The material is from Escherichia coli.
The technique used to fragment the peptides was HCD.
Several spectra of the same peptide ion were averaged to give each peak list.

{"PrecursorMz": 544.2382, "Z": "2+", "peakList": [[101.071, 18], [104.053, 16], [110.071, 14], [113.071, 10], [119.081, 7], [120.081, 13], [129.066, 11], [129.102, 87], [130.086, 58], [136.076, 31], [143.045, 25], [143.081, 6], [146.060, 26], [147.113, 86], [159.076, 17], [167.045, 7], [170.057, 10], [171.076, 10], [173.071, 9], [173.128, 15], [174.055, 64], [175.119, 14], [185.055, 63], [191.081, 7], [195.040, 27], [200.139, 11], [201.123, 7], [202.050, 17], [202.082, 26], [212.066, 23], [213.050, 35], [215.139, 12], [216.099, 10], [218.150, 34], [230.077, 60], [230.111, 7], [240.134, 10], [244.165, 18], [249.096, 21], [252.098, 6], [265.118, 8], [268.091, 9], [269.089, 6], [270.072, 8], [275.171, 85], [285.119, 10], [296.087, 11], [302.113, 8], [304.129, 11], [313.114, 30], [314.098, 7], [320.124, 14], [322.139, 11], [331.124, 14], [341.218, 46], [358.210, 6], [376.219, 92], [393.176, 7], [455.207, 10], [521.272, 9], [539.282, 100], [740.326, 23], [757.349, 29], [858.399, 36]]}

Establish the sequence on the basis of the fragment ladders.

The precursor, m/z 544.2382 with charge state 2+, has neutral mass 1086.462 Da.

y series, read from the C-terminus, starting from water plus a proton (19.018):
y1 147.113: +128.095 = K
y2 218.150: +71.037 = A
y3 275.171: +57.021 = G
y4 376.219: +101.048 = T
y5 539.282: +163.063 = Y
y 757.349: +218.067 = a gap consistent with A + M(+15.99), or M + S
y 858.399: +101.050 = T
What is left from the last y ion to MH+: 229.07 = a gap consistent with D + N

The b series is read from the N-terminus and starts from a proton (1.007):
b2 230.077: +229.070 = a gap consistent with D + N
b3 331.124: +101.047 = T

These steps get as far as <229.070>T<218.067>YTGAK, leaving the gaps open.

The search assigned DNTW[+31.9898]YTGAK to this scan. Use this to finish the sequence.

229.070: DN, 229.070 by calculation
218.067: W[+31.9898], 218.069 by calculation
The peptide's calculated mass is 1086.462 Da.

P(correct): 99%
Peak labels:
  147.113 y1
  218.150 y2
  275.171 y3
  376.219 y4
  539.282 y5
  757.349 y6
  858.399 y7
  230.077 b2
  331.124 b3
  129.102 y1-18
  130.086 y1-17
  200.139 y2-18
  201.123 y2-17
  358.210 y4-18
  521.272 y5-18
  740.326 y6-17
  212.066 b2-18
  213.050 b2-17
  313.114 b3-18
  314.098 b3-17
  202.082 a2
  101.071 int GA-28
  129.066 int GA
  159.076 int TG
  216.099 int NT
  230.111 int TGA
  265.118 int YT
  302.113 int TW[+31.9898]-18
  304.129 int YTG-18
  320.124 int TW[+31.9898]
  322.139 int YTG
  393.176 int YTGA
  136.076 immonium Y